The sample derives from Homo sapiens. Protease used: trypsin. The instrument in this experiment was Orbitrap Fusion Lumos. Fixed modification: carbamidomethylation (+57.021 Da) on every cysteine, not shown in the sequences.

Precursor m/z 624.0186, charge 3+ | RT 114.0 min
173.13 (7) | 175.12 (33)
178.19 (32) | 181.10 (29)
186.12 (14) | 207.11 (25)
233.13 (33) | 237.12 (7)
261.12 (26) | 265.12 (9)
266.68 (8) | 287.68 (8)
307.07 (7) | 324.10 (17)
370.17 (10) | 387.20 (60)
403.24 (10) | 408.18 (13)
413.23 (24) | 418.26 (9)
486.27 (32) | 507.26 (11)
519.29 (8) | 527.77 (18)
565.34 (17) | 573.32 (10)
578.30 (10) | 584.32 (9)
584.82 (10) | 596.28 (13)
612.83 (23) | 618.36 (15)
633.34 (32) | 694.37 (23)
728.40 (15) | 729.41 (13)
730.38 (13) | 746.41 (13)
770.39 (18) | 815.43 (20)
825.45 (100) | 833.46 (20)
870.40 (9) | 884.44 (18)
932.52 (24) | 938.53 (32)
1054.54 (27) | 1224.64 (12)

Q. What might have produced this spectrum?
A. SKGVFVQSVLPYFVATK, probability 99%

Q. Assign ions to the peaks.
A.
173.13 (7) [unassigned] | 175.12 (33) [unassigned]
178.19 (32) [unassigned] | 181.10 (29) [unassigned]
186.12 (14) [unassigned] | 207.11 (25) [unassigned]
233.13 (33) [unassigned] | 237.12 (7) [unassigned]
261.12 (26) [unassigned] | 265.12 (9) [unassigned]
266.68 (8) [unassigned] | 287.68 (8) [unassigned]
307.07 (7) [unassigned] | 324.10 (17) [unassigned]
370.17 (10) [unassigned] | 387.20 (60) [unassigned]
403.24 (10) [unassigned] | 408.18 (13) [unassigned]
413.23 (24) [y7++] | 418.26 (9) [y4]
486.27 (32) [unassigned] | 507.26 (11) [int(PYFV)]
519.29 (8) [b5] | 527.77 (18) [unassigned]
565.34 (17) [y5] | 573.32 (10) [unassigned]
578.30 (10) [int(PYFVA)] | 584.32 (9) [unassigned]
584.82 (10) [unassigned] | 596.28 (13) [unassigned]
612.83 (23) [unassigned] | 618.36 (15) [b6]
633.34 (32) [unassigned] | 694.37 (23) [unassigned]
728.40 (15) [y6] | 729.41 (13) [unassigned]
730.38 (13) [unassigned] | 746.41 (13) [b7]
770.39 (18) [unassigned] | 815.43 (20) [b8-H2O]
825.45 (100) [y7] | 833.46 (20) [b8]
870.40 (9) [unassigned] | 884.44 (18) [unassigned]
932.52 (24) [b9] | 938.53 (32) [y8]
1054.54 (27) [unassigned] | 1224.64 (12) [unassigned]
Apparently also in the isolation window: YCGKPYTYAYGLGLNHFVPDR, 4+, precursor 623.55. Ions: 175.12 y1; 324.10 b2; 387.20 y3; 486.27 y4; 633.34 y5; 770.39 y6; 884.44 y7; 1054.54 y9; 1224.64 y11